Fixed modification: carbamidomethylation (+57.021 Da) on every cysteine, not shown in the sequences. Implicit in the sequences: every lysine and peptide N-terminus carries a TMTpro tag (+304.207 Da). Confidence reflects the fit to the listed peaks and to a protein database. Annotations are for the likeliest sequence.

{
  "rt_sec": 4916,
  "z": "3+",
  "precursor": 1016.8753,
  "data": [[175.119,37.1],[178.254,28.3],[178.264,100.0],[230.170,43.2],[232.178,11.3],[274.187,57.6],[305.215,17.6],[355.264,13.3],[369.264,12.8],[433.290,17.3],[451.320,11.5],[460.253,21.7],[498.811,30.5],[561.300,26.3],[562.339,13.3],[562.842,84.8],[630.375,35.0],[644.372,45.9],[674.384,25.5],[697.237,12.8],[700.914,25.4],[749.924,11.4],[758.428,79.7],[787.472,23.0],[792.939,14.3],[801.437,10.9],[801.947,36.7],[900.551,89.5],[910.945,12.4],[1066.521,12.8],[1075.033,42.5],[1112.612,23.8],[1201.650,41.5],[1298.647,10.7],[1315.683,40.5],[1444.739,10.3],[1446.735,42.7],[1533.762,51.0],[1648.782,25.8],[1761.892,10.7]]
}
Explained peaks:
175.119,y1
274.187,y2
305.215,cleaved tag
369.264,b1^2
433.290,b2^2
460.253,y4
498.811,b3^2
561.300,y5
562.842,b4^2
644.372,b5^2
674.384,y6
700.914,b6^2
749.924,b7-NH3^2
758.428,b7^2
787.472,y7
792.939,b8-H2O^2
801.947,b8^2
900.551,y8
1066.521,b13-NH3^2
1075.033,b13^2
1201.650,y11
1298.647,y12-NH3
1315.683,y12
1446.735,y13
1533.762,y14
1648.782,y15
1761.892,y16
ID: KQMQYLDSMNGEDLLLTGEVR
Match confidence: 0.99
Formula: C119[13C]14H220N30[15N]4O42S2
Calculated monoisotopic mass: 3047.5917 Da
Precursor mass error: +4.1 ppm
Bond coverage: 17 of 20
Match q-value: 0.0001
Taxon: Mus musculus
Order not fixed by the main ion series: G11-D13, G18-E19

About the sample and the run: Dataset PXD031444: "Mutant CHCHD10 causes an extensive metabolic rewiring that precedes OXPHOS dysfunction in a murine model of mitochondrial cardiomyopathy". In terms of species, the sample is from Mus musculus. Heart tissue was minced, homogenized and lysed in 9 M urea, 50 mM Tris pH 8 with phosphatase and protease inhibitors. LC-MS/MS was run on an Orbitrap Fusion Lumos. Experimental condition: material: heart. Protein digestion was performed with trypsin. The fragmentation method was HCD, and the measurements were made on Orbitrap Fusion Lumos.